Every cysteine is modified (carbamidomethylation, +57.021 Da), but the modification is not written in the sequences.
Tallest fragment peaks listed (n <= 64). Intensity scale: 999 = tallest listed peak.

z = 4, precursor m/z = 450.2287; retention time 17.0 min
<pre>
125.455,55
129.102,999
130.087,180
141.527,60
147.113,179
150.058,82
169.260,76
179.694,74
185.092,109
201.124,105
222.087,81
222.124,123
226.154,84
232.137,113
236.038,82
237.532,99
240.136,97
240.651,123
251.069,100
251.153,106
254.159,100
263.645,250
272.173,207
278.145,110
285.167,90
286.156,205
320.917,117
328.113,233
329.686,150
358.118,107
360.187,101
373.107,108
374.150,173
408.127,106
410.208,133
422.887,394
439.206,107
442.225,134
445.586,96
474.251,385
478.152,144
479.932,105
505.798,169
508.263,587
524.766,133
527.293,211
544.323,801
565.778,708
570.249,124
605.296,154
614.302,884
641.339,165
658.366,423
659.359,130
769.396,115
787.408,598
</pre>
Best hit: KKGCPPDDIENPRGSK (prob. 99%)
Explained intensity: 61%; Cleavages seen: 9 of 15; From protein: Integrin beta-1 (ITGB1, P05556)
Annotation:
* 129.102 = b2++
* 614.302 = y11++
* 544.323 = y5
* 565.778 = y10++
* 787.408 = y7
* 508.263 = y9++
* 658.366 = y6
* 474.251 = b4
* 328.113 = int(PDD)
* 527.293 = y5-NH3
* 286.156 = b5++
* 130.087 = y1-NH3
* 147.113 = y1
* 641.339 = y6-NH3
* 605.296 = y11-H2O++
* 329.686 = y6++
* 442.225 = y12+++
* 769.396 = y7-H2O

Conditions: This one is from Homo sapiens. Conditions of this sample: strain: U2OS; extract: His10-SUMO-2 conjugate purification (denaturing). Digestion enzyme: trypsin. The peptide ions were fragmented by HCD.